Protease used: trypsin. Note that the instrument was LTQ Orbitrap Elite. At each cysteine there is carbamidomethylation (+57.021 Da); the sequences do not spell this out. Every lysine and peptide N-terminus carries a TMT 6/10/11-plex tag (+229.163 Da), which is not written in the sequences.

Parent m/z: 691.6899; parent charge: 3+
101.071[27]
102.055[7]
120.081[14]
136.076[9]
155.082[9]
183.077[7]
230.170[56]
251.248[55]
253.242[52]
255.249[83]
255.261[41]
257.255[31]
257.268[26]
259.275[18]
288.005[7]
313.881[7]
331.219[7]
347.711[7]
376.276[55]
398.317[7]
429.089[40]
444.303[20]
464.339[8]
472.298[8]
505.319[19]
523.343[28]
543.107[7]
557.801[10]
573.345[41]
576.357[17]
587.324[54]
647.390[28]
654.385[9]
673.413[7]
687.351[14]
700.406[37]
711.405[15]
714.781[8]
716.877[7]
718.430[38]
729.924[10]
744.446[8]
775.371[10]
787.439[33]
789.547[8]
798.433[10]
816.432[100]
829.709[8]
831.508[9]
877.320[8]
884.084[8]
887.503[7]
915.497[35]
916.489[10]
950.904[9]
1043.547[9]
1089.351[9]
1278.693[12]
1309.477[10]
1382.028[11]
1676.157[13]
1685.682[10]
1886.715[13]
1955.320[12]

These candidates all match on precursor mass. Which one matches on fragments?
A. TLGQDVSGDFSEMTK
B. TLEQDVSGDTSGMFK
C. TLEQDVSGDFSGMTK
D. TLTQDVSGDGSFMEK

Candidate B.

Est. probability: 0.99
Ion assignments: 101.071 -> imm(Q), 102.055 -> imm(E), 120.081 -> imm(F), 230.170 -> tag ion, 331.219 -> b1, 376.276 -> y1, 444.303 -> b2, 523.343 -> y2, 573.345 -> b3, 654.385 -> y3, 711.405 -> y4, 798.433 -> y5, 816.432 -> b5, 887.503 -> a6, 915.497 -> b6
Probable co-eluting peptide: IEDLSQQAQLAAAEK [z=3] - 472.298 -> b2, 505.319 -> y2, 576.357 -> y3, 587.324 -> b3, 647.390 -> y4, 700.406 -> b4, 718.430 -> y5, 787.439 -> b5